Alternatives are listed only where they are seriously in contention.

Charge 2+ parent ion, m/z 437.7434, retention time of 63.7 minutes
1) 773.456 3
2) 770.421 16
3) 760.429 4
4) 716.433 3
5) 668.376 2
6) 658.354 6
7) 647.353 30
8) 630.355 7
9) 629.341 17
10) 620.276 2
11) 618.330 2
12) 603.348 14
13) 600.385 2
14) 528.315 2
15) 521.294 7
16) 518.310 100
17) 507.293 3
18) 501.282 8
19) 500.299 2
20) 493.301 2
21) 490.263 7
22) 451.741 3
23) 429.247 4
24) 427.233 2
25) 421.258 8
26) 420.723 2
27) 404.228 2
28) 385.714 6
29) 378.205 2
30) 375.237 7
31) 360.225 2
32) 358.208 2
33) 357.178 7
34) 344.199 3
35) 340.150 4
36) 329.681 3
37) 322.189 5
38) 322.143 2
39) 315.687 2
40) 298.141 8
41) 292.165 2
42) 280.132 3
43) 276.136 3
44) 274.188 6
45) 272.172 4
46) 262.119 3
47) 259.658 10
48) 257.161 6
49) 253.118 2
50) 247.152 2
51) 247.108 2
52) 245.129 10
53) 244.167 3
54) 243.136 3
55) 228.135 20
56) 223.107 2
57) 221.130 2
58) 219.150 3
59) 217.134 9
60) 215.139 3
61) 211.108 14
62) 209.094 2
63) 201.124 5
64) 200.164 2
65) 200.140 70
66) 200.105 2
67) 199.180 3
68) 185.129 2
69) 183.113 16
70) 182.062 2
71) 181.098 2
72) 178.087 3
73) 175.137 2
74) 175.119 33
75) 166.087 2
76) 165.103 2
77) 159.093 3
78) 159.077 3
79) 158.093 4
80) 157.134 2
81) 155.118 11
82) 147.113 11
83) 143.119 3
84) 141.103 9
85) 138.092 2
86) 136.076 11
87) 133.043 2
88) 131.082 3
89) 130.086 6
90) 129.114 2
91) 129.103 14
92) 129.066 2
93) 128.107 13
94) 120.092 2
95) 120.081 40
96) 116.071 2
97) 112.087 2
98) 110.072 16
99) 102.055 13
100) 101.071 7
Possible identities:
  NLEPFVR: 99%
Mods: none; Chemical formula: C40H63N11O11; Protein: Pyruvate dehydrogenase E1 component subunit alpha (l(b002), A5JTL8); Species: Bombyx mori; Precursor neutral mass: 873.472 Da; Order taken from the database: N1-L2
Fragment matches: 102.06 (Imm-E), 112.09 (Imm-R-NH3), 120.08 (Imm-F), 129.11 (Imm-R), 158.09 (y1-NH3), 175.12 (y1), 200.14 (a2), 211.11 (b2-NH3), 215.14 (internal LE-CO), 217.13 (internal PF-CO), 228.14 (b2), 243.14 (internal LE), 245.13 (internal PF), 257.16 (y2-NH3), 259.66 (y4 2+), 274.19 (y2), 340.15 (b3-NH3), 344.20 (internal PFV), 357.18 (b3), 404.23 (y3-NH3), 421.26 (y3), 500.30 (y4-H2O), 501.28 (y4-NH3), 518.31 (y4), 629.34 (y5-H2O), 647.35 (y5)

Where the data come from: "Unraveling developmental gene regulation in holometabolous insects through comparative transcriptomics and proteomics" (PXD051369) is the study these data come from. The sample under study is from Bombyx mori. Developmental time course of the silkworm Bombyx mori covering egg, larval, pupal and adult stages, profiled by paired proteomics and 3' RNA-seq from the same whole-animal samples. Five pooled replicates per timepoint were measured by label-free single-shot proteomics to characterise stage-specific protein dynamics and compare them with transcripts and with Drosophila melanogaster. Sample conditions: material: whole animal; time: pupa, day 3 post-pupation; stage: pupa. The sample was digested using trypsin. Acquisition details: instrument Orbitrap Exploris 480, fragmentation HCD.